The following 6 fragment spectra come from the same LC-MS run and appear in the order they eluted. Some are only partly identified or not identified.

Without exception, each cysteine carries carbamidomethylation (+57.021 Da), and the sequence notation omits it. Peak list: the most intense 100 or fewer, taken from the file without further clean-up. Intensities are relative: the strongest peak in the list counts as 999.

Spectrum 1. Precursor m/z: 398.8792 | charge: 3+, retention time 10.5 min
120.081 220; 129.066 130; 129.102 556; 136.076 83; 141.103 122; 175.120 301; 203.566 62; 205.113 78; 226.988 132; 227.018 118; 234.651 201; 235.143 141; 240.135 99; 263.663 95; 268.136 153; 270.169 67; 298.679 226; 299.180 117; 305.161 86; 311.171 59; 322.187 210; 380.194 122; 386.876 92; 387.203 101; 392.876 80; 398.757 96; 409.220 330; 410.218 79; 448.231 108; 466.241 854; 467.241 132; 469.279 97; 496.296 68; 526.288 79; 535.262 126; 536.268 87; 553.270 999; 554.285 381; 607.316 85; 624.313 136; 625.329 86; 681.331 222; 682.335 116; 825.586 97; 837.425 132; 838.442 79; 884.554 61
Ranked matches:
1) QTKGVGASGSFR [0.99]
Annotation:
- 175.120: y1
- 322.187: y2
- 409.220: y3
- 205.113: y3(2+)
- 466.241: y4
- 553.270: y5
- 624.313: y6
- 681.331: y7
- 837.425: y9
- 305.161: y2-17
- 448.231: y4-18
- 535.262: y5-18
- 268.136: y5-18(2+)
- 625.329: b7-17
- 392.876: precursor-18(3+)
- 129.066: internal GA
- 120.081: Imm-F
- 467.241: y4 iso1
- 536.268: y5-18 iso1
- 682.335: y7 iso1

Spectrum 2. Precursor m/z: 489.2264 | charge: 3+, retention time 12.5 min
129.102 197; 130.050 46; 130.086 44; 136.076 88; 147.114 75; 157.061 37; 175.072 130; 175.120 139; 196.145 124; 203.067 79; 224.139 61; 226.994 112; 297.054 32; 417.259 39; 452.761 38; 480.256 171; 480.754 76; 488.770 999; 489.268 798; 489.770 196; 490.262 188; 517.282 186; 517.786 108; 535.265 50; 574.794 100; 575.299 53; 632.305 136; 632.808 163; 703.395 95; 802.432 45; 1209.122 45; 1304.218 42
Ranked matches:
1) DSDDERPSFGGKR [0.99]
Annotation:
- 175.120: y1
- 417.259: y4
- 452.761: y8(2+)
- 517.282: y9(2+)
- 574.794: y10(2+)
- 632.305: y11(2+)
- 203.067: b2
- 175.072: a2
- 517.786: y9(2+) iso1
- 575.299: y10(2+) iso1
- 632.808: y11(2+) iso1

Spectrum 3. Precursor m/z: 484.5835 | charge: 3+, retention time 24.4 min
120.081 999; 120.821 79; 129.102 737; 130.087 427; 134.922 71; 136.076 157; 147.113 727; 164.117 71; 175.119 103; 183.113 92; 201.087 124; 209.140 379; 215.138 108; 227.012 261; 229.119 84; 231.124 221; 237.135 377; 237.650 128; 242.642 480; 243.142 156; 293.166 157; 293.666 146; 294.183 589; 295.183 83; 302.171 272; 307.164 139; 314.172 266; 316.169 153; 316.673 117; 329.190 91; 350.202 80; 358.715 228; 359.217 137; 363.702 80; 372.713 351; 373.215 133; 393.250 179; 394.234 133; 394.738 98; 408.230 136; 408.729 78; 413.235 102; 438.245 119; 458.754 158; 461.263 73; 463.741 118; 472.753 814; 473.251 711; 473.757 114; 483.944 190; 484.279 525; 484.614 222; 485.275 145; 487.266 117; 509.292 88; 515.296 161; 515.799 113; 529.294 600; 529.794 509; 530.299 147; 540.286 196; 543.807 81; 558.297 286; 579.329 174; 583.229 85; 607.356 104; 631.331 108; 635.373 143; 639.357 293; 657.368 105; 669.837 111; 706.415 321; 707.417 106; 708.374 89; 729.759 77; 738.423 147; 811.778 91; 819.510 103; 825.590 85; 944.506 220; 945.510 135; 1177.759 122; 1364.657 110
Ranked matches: no confident match

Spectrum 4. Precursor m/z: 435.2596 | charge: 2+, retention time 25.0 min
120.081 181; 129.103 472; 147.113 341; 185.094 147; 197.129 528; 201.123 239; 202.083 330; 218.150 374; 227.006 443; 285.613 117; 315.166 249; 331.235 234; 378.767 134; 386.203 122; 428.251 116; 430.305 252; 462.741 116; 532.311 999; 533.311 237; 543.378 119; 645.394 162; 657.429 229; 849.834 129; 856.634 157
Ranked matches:
1) DPNIVIAK [0.98]
Annotation:
- 147.113: y1
- 218.150: y2
- 331.235: y3
- 430.305: y4
- 657.429: y6
- 129.103: y1-18
- 201.123: y2-17
- 185.094: a2

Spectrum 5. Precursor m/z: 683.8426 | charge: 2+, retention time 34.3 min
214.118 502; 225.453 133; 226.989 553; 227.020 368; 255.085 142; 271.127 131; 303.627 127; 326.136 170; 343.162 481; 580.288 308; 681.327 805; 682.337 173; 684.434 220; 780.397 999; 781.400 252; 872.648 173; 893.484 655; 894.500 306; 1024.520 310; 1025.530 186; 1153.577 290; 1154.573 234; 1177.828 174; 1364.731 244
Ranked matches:
1) VNEMIVTGQYGR [0.99]
Annotation:
- 580.288: y5
- 681.327: y6
- 780.397: y7
- 893.484: y8
- 1024.520: y9
- 1153.577: y10
- 214.118: b2
- 343.162: b3
- 326.136: b3-17
- 682.337: y6 iso1
- 781.400: y7 iso1
- 1025.530: y9 iso1
- 1154.573: y10 iso1

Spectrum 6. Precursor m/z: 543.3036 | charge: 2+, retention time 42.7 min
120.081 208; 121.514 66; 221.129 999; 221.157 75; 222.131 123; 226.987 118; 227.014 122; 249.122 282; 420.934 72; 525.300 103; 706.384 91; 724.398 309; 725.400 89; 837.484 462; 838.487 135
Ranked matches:
1) TFLKSSFQK [0.90]
Annotation:
- 724.398: y6
- 837.484: y7
- 249.122: b2
- 706.384: y6-18
- 221.129: a2
- 120.081: Imm-F
- 222.131: a2 iso1
- 725.400: y6 iso1
- 838.487: y7 iso1

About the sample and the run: The sample comes from Homo sapiens. Proteolysis: trypsin. Acquisition: HCD on Orbitrap Exploris 480.